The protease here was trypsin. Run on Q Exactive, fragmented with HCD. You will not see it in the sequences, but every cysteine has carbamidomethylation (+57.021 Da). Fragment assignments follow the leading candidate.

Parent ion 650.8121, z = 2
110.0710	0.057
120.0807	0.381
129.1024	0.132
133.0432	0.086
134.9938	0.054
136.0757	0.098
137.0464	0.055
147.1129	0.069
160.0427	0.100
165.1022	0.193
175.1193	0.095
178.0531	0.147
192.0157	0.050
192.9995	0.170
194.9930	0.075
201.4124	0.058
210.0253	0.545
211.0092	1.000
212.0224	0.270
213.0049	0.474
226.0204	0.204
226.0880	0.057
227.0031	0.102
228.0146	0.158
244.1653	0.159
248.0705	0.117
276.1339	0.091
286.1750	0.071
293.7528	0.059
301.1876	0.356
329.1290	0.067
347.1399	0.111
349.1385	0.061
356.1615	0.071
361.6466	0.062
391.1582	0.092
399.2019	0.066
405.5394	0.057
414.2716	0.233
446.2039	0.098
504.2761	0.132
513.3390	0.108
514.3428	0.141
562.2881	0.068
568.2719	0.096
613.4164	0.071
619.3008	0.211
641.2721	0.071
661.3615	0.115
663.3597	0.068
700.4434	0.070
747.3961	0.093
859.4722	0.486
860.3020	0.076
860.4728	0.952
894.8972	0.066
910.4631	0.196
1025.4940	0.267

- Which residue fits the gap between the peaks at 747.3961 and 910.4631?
  The two peaks differ by 163.0670; this matches tyrosine (Y), residue mass 163.0633.

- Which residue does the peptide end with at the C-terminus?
  R, arginine.

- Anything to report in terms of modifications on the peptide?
  Nope.

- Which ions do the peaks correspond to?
  imm F: 120.08
imm Y: 136.08
y1: 175.12
b2: 276.13
b3: 391.16
y4: 504.28
y9-H2O^2+: 568.27
y5: 619.30
y6: 747.40
y7: 910.46
y8: 1025.49

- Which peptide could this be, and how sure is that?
  1. FQDYKDSLER (prob. 99%)

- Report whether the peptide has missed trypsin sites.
  Yes, 1: after K5.

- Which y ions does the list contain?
  y1, y4, y5, y6, y7 and y8.